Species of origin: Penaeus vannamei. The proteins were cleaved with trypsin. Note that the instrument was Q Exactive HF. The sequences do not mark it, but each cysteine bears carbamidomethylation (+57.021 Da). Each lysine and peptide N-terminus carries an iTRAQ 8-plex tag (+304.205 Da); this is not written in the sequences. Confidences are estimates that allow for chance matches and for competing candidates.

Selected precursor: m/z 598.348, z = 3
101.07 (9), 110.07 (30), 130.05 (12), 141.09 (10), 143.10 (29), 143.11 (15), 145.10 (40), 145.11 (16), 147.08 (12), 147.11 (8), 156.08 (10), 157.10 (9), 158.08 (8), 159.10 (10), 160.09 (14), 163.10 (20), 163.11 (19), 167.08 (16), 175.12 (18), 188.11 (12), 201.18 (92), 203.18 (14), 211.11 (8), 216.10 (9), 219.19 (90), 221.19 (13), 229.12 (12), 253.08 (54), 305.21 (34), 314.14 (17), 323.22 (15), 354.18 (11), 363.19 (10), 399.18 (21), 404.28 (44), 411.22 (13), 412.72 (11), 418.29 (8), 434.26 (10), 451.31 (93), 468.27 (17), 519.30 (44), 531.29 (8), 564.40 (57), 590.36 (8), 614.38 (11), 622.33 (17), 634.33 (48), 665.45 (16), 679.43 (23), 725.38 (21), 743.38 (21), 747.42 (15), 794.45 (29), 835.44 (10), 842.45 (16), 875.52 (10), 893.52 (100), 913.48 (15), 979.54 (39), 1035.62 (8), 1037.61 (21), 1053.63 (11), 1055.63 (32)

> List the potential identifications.
YSSTVASQTIK
Est. probability: 99%
Other contenders: none

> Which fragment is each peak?
451.31 is y1, 564.40 is y2, 305.21 is whole tag, 725.38 is b4-H2O, 743.38 is b4, 468.27 is b1, 842.45 is b5, 665.45 is y3, 913.48 is b6, 101.07 is imm(Q)

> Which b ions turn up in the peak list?
b1, b4, b5 and b6.

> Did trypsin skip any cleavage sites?
No, none.

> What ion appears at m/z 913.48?
The ion at m/z 913.48 is b6, corresponding to the first 6 residues (YSSTVA), charge 1+.

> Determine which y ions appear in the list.
y1, y2 and y3.